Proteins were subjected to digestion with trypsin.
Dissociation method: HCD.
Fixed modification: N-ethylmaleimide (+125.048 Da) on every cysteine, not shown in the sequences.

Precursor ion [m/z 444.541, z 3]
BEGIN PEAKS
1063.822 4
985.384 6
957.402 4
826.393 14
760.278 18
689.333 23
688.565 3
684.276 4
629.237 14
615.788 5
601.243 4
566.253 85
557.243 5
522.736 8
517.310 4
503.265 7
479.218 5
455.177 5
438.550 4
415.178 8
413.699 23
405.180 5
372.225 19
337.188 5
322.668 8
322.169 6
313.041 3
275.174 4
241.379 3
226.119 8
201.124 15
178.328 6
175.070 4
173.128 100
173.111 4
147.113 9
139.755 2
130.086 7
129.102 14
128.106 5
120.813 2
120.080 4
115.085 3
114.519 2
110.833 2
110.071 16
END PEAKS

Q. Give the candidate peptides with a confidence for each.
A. TVSSMHGEMPQK, probability 0.99

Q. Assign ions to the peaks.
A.
147.113,y1
275.174,y2
372.225,y3
503.265,y4
689.333,y6
826.393,y7
413.699,y7(2+)
479.218,y8(2+)
522.736,y9(2+)
566.253,y10(2+)
615.788,y11(2+)
201.124,b2
415.178,b8(2+)
129.102,y1-18
130.086,y1-17
405.180,y7-17(2+)
557.243,y10-18(2+)
173.128,a2
175.070,int. SS
226.119,int. PQ
110.071,imm. H

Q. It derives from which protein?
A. RNA helicase (RHTO0S_07e08218g, A0A061B629, Rhodotorula toruloides), residues 288 to 299 (not unique: other genes encoding it, 2).